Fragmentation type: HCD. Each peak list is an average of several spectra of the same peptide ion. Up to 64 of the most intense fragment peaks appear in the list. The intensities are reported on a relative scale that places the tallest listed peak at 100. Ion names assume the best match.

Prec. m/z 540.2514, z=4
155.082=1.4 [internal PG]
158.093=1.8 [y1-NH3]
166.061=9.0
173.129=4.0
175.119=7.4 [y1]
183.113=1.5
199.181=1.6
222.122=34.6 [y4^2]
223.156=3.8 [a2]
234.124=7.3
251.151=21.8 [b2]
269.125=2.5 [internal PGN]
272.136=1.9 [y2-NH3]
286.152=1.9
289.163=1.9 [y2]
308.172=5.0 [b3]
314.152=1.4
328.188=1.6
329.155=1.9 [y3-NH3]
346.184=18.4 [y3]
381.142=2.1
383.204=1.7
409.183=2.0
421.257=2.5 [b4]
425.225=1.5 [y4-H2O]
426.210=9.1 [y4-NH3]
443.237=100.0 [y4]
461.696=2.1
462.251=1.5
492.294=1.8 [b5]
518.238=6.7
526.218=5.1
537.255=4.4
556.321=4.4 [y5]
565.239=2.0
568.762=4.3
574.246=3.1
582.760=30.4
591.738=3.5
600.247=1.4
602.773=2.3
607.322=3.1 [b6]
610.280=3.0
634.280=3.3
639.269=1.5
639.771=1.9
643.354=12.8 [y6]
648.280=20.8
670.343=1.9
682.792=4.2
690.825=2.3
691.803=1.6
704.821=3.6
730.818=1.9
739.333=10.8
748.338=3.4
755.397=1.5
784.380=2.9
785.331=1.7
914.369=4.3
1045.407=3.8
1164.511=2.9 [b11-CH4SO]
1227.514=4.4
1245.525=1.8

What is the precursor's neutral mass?
The calculation (m/z − 1.00728) × 4 returns 2156.976 Da.

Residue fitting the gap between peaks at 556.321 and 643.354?
gap=87.033; residue=serine (S); residue mass=87.032

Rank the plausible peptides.
IHGLADC[Carbamidomethyl]M[Oxidation]QGEM[Carbamyl]ISLPGNR
ID confidence: 0.99
Could also be: -